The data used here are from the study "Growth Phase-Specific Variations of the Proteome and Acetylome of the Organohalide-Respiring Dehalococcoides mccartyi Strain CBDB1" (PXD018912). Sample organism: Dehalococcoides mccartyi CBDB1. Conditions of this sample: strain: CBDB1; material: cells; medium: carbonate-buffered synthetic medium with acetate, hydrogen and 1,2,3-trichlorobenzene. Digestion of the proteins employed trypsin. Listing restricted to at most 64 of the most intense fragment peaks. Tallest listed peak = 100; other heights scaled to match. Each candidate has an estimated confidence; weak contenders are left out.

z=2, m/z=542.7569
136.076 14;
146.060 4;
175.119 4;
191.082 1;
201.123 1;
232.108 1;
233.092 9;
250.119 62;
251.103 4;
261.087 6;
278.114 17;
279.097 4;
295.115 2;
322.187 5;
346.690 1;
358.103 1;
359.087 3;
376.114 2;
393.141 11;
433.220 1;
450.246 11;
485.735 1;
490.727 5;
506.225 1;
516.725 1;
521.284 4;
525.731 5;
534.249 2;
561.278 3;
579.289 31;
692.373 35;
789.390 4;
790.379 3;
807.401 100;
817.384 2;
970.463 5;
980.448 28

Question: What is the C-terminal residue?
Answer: Residue: arginine (R).

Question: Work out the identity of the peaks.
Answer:
mz,ion
175.119,y1
322.187,y2
450.246,y3
579.289,y4
692.373,y5
346.690,y5^2+
807.401,y6
970.463,y7
485.735,y7^2+
278.114,b2
393.141,b3
506.225,b4
433.220,y3-NH3
561.278,y4-H2O
789.390,y6-H2O
790.379,y6-NH3
261.087,b2-NH3
376.114,b3-NH3
250.119,a2
251.103,internal-YD-CO
279.097,internal-YD
136.076,imm Y

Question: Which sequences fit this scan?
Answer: NYDIEQFR, 0.99

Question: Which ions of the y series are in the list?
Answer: y1, y2, y3, y4, y5, y6 and y7.

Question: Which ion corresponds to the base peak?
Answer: The peak at m/z 807.401 is y6: the last 6 residues (DIEQFR), charge 1+.